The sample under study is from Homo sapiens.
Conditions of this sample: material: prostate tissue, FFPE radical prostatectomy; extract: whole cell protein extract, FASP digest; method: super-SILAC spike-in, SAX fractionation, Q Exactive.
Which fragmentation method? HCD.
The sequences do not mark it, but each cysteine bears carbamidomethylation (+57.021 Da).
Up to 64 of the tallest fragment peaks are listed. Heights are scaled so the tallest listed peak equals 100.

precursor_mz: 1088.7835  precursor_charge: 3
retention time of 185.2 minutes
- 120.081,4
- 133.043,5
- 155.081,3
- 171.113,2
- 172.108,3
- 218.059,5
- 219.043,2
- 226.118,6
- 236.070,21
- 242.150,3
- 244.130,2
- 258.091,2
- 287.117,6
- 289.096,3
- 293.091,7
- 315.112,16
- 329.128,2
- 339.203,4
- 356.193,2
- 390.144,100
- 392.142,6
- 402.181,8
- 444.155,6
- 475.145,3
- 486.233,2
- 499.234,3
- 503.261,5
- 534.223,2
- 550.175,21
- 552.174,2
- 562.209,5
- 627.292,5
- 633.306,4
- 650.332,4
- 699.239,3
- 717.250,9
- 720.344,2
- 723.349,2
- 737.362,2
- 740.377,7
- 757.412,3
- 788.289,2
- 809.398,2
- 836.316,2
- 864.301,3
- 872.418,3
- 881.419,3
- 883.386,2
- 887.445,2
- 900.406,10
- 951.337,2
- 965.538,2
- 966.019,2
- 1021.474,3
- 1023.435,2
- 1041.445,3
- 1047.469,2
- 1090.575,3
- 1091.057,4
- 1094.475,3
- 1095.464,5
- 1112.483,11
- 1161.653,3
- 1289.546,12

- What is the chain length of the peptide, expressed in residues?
  Length: 30 residues.

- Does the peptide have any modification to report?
  None.

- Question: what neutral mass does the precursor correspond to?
  3263.329 Da, i.e. (m/z − 1.00728) × 3.

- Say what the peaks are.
  236.070 is y2 +CG | 293.091 is y3 +G | 390.144 is y4 +P | 550.175 is y5 +C | 1289.546 is y11 | 171.113 is b2 +AV | 242.150 is b3 +A | 356.193 is b4 +N | 503.261 is b5 +F | 650.332 is b6 +F | 737.362 is b7 +S | 881.419 is b9 +GS | 1041.445 is b10 +C | 1112.483 is b11 +A | 218.059 is y2-H2O | 486.233 is b5-NH3 | 633.306 is b6-NH3 | 1023.435 is b10-H2O | 1094.475 is b11-H2O | 1095.464 is b11-NH3 | 155.081 is int(PG) | 226.118 is int(PQ) | 258.091 is int(PC) | 289.096 is int(CQ) | 315.112 is int(CPG) | 329.128 is int(CAP) | 339.203 is int(PQL) | 402.181 is int(QLC) | 444.155 is int(PCAD) | 475.145 is int(CPGC) | 499.234 is int(PQLC) | 562.209 is int(CQLC) | 627.292 is int(PQLCQ) | 740.377 is int(PQLCQL) | 120.081 is imm(F) | 133.043 is imm(C(cam))

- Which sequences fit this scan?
  AVANFFSGSCAPCADGTDFPQLCQLCPGCG
Chance of being right: 99%

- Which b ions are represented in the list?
  b2, b3, b4, b5, b6, b7, b9, b10 and b11.

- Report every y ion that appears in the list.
  y2, y3, y4, y5 and y11.

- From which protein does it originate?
  Serotransferrin (TF, P02787), residues 168 to 197.